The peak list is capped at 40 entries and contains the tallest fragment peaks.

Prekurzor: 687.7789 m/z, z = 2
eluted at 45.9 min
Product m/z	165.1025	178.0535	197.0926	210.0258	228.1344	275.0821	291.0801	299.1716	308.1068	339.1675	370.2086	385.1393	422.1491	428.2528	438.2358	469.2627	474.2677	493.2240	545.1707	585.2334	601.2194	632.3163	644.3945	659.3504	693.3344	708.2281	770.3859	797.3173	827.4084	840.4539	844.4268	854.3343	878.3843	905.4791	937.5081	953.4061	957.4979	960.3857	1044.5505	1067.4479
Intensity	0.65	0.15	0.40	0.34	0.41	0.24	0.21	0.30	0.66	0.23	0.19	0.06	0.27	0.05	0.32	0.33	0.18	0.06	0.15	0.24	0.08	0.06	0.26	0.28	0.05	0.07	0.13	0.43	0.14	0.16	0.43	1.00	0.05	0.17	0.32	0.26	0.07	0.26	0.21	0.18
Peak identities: b2 308.1068 | int GPDD 385.1393 | b3 422.1491 | y4 585.2334 | y6 797.3173 | y7 854.3343 | y8 953.4061 | y9 1067.4479
Suggested sequence: FC[Carbamidomethyl]NVGPDDC[Carbamidomethyl]YK
Match confidence: firm, 99%
Modified residues: carbamidomethylation on C2 and carbamidomethylation on C9 | Matched intensity: 31% | Bond coverage: 5 of 10 | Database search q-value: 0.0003 | Organism: Salmo salar | Neutral mass: 1373.543 Da

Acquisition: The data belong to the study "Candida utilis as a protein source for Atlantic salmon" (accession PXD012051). Taxon: Salmo salar. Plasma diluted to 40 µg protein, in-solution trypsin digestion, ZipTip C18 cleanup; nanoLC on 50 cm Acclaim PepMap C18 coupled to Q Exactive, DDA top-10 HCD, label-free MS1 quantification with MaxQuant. Conditions of this sample: material: blood plasma. The proteins were cleaved with trypsin. Data were collected on Q Exactive.